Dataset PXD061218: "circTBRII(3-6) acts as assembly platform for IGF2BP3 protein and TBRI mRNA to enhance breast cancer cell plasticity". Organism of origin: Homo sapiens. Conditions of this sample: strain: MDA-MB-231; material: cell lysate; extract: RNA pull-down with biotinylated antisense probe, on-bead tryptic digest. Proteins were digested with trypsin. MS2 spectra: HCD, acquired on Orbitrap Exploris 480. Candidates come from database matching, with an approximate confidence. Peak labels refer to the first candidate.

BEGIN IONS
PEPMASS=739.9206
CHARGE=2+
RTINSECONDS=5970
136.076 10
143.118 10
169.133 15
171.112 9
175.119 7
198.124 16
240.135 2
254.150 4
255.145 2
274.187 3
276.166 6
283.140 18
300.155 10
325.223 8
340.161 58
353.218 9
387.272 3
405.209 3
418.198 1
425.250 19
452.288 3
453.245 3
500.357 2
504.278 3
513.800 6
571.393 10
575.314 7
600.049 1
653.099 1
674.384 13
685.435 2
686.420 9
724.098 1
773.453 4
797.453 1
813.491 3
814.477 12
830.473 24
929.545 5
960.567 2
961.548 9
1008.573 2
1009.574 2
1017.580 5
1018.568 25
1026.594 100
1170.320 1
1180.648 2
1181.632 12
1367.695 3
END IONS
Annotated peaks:
mz,ion
175.119,y_1
929.545,y_8
1026.594,y_9
513.800,y_9²⁺
1180.648,y_11
453.245,b_5
960.567,b_10
1017.580,b_11
1008.573,y_9-H2O
1009.574,y_9-NH3
674.384,y_13-H2O²⁺
425.250,a_5
283.140,int(QGP)
340.161,int(QGPG)
Best hit: LQGPGPILSPGRMR, probability 75%
Precursor neutral mass: 1477.827 Da